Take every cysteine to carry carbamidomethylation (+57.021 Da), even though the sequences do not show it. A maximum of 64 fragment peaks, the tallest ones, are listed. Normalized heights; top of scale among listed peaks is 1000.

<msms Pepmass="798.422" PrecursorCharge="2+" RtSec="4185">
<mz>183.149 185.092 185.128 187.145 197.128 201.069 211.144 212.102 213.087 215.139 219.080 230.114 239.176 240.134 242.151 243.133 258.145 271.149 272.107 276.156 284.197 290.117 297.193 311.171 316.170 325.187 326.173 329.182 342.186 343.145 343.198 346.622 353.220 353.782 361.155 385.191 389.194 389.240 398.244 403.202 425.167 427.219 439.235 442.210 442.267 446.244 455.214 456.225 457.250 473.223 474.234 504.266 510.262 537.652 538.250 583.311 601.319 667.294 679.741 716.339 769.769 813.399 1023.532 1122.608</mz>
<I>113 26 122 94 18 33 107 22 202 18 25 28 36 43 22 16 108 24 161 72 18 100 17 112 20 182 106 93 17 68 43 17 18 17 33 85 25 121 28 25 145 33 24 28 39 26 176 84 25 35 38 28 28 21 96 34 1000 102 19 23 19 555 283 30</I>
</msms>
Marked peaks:
276.156: y2+
389.240: y3+
504.266: y4+
601.319: y5+
716.339: y6+
813.399: y7+
1023.532: y9+
1122.608: y10+
185.128: b2+
316.170: b3+
403.202: b4+
474.234: b5+
258.145: y2-H2O+
583.311: y5-H2O+
385.191: b4-H2O+
456.225: b5-H2O+
446.244: a5+
183.149: internal PI-CO
185.092: internal PD-CO
197.128: internal VP
201.069: internal MS-H2O
211.144: internal PI
213.087: internal PD
215.139: internal LE-CO
219.080: internal MS
243.133: internal LE
272.107: internal MSA-H2O
290.117: internal MSA
326.173: internal IPD
425.167: internal PDPD
455.214: internal PDLE
538.250: internal PDPDL
667.294: internal PDPDLE
Best hit: ALMSAVPIPDPDLEK
Probability: 99%
Other contenders: none in contention
Elemental formula: C71H118N16O23S; Monoisotopic mass: 1594.8276 Da; Share of listed intensity explained: 77%

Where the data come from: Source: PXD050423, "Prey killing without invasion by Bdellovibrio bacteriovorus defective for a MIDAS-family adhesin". Conditions of this sample: organism: Escherichia coli prey with Bdellovibrio bacteriovorus predator; strain: B. bacteriovorus HD100 Δbd0875 on E. coli S17-1; material: empty bdelloplasts enriched by Percoll gradient; genotype: predator deletion of bd0875 (MIDAS adhesin). Proteolysis: trypsin. Fragment spectra were generated by HCD and measured on Q Exactive.